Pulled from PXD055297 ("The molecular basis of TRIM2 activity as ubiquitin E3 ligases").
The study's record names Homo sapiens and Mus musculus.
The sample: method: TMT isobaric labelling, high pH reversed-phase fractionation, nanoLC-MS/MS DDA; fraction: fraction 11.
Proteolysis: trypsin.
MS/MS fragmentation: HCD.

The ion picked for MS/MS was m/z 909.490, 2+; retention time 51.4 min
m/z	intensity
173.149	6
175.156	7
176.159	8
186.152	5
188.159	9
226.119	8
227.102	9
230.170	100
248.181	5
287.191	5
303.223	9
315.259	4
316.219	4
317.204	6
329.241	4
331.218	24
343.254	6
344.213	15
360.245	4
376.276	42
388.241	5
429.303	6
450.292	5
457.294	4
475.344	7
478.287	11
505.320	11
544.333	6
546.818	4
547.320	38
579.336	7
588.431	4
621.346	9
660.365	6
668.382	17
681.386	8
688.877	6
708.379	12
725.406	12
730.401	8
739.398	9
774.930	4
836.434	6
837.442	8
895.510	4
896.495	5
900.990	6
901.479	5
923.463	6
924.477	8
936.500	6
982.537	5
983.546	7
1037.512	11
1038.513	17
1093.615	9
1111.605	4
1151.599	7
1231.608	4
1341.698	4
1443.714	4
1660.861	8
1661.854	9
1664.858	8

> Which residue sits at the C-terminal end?
Lysine, written K.

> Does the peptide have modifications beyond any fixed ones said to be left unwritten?
Yes; a TMT 6/10/11-plex tag on the N-terminus and a TMT 6/10/11-plex tag on K11.

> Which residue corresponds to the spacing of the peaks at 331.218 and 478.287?
Gap: 147.069 | Match: phenylalanine (F) | Residue mass: 147.068

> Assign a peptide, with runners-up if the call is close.
(+229.16)-TFTEQSNIYEK(+229.16), confident

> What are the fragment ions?
mz,ion
376.276,y1
505.320,y2
668.382,y3
895.510,y5
982.537,y6
331.218,b1
478.287,b2
579.336,b3
708.379,b4
836.434,b5
923.463,b6
1037.512,b7
303.223,a1
450.292,a2
230.170,whole tag